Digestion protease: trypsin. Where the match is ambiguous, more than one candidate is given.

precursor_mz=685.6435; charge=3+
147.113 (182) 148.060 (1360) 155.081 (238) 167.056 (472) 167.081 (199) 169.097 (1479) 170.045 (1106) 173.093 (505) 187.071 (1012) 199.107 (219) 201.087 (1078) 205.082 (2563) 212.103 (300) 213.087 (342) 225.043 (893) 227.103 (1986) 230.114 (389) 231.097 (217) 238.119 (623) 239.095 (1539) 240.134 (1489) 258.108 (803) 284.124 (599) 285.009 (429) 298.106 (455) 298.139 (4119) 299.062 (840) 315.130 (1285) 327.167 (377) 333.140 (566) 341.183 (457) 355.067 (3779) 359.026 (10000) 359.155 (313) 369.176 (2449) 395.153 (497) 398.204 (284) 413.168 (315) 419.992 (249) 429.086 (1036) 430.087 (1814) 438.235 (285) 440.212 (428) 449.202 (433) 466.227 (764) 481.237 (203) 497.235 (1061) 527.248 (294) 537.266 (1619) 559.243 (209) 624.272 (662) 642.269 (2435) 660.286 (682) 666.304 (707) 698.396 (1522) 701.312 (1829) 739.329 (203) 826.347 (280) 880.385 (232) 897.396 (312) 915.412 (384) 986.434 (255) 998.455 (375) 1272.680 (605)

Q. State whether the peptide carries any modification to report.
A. No reportable modification.

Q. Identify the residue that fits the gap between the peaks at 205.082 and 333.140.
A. A gap of 128.058 fits glutamine (Q), residue mass 128.059.

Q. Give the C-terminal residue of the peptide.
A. Glutamate (E).

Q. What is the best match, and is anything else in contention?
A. EATEQTPSAAAPEAPAAEQGE
Probability: 99%

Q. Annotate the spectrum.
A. 148.060 y1; 173.093 a2; 187.071 y2-18; 201.087 b2; 205.082 y2; 212.103 SAA-18 internal; 230.114 SAA internal; 240.134 AAP internal; 284.124 b3-18; 298.139 APE internal; 315.130 y3-18; 327.167 QTP internal; 333.140 y3; 359.155 TEQ internal; 369.176 AAPE internal; 398.204 PSAAA internal; 413.168 b4-18; 466.227 PEAPA internal; 497.235 PAAEQ internal; 537.266 PEAPAA internal; 559.243 b5; 642.269 b6-18; 660.286 b6; 701.312 y7; 739.329 b7-18; 826.347 b8-18; 897.396 b9-18; 915.412 b9; 986.434 b10; 998.455 y10

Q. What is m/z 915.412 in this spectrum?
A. Peak m/z 915.412 -> b9: the first 9 residues (EATEQTPSA), charge 1+.

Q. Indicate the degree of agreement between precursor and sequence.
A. Against the calculated m/z of 685.6432, the error is +0.5 ppm.

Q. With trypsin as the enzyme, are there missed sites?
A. No missed cleavages.

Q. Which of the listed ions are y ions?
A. y1, y2, y3, y7 and y10.